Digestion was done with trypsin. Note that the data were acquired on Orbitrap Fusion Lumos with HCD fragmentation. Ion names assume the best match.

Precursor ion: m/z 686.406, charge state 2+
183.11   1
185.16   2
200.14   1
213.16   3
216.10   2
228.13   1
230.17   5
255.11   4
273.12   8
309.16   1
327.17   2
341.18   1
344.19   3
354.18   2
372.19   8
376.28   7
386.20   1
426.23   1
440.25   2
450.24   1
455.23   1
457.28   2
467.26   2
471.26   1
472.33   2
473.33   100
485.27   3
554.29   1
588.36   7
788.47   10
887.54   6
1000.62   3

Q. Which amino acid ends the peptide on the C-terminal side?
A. Lysine, written K.

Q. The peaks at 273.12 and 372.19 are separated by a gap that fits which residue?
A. The gap is 99.07, which matches valine (V), residue mass 99.07.

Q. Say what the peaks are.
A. y2 473.33; y5 788.47; b3 273.12; b4 372.19; y3 588.36; y1 376.28; y6 887.54; intact tag 230.17; b3-H2O 255.11; y7 1000.62; b5 485.27; a4 344.19; int. VL 213.16; int. VL-CO 185.16; a5 457.28; b5-H2O 467.26; b4-H2O 354.18; int. SQ 216.10; int. QV-CO 200.14; int. QV 228.13

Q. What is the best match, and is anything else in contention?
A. GSQVLVTVDPK(+229.16)
Confidence in the match: secure, 99%

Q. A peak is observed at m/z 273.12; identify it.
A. The signal at m/z 273.12 corresponds to b3, namely the first 3 residues (GSQ), charge 1+.

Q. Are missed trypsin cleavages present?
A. It has none.